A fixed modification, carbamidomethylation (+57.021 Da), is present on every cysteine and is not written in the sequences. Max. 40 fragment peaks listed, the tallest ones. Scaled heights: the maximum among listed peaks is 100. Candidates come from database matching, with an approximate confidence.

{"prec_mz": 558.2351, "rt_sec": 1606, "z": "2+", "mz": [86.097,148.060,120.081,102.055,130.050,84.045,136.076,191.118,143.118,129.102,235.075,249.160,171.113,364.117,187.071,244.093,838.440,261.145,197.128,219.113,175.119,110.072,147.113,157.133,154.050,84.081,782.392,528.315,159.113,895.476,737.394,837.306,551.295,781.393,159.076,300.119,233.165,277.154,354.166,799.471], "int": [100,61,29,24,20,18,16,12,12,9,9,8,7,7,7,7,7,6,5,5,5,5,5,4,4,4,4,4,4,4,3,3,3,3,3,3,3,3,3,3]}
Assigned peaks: 84.05 (imm E-H2O); 86.10 (imm L/I); 102.06 (imm E); 120.08 (imm F); 130.05 (y1-H2O); 143.12 (internal GL-CO); 148.06 (y1); 159.08 (internal TG); 171.11 (internal GL); 187.07 (internal GE); 235.08 (b2); 244.09 (internal GEG); 261.15 (y2); 300.12 (b3-CH4SO); 364.12 (b3); 837.31 (b8-H2O)
Sequence: SM(+15.99)EFTGEGLE 0.50

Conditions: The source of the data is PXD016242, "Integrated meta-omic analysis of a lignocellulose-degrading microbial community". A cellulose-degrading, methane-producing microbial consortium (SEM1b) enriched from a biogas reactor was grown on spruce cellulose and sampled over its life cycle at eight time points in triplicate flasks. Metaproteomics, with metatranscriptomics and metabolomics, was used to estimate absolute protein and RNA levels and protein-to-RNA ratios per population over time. Sample conditions: organism: SEM1b microbial consortium (Ruminiclostridium thermocellum, Coprothermobacter proteolyticus, Methanothermobacter thermautotrophicus and others); material: cells from culture; medium: spruce cellulose medium; time: 38 h. Enzyme: trypsin. The mass spectrometer used was Q Exactive, with HCD as the fragmentation method.